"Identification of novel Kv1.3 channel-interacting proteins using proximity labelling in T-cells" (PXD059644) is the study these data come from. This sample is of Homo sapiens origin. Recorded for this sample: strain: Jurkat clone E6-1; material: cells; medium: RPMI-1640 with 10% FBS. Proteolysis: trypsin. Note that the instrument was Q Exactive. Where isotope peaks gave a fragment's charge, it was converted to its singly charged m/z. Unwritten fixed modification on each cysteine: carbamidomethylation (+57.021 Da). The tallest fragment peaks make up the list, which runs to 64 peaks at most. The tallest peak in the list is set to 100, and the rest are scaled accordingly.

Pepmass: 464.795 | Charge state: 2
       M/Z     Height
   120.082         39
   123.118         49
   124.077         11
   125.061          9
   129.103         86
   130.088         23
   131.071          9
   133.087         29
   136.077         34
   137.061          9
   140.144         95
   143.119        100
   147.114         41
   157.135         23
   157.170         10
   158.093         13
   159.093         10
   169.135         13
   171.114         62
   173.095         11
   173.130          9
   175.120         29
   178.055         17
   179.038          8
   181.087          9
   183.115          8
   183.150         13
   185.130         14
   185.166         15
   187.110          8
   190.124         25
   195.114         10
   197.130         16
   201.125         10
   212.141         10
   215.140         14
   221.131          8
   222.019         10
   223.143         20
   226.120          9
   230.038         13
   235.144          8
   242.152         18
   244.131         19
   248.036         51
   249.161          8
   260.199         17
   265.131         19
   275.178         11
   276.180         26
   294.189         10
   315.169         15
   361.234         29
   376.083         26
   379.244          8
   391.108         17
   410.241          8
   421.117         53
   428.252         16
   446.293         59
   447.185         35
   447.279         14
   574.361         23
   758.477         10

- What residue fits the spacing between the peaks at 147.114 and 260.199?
  Taking the difference yields 113.085, in agreement with leucine or isoleucine (L/I), residue mass 113.084.

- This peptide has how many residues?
  A total of 10 residues.

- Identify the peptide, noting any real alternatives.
  GLALTAAAIK 0.95

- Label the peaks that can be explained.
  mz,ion
129.103,y1-H2O
130.088,y1-NH3
143.119,a2
147.114,y1
171.114,b2
226.120,internal-TAA-H2O
242.152,b3
244.131,internal-TAA
260.199,y2
315.169,internal-TAAA
574.361,y6
758.477,y8

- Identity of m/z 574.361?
  For m/z 574.361, the assignment is y6: the last 6 residues (TAAAIK), charge 1+.

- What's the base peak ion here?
  m/z 143.119: a2, the first 2 residues (GL), charge 1+, minus CO.

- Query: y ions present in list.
  y1, y2, y6 and y8.

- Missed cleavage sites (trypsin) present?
  Zero missed sites.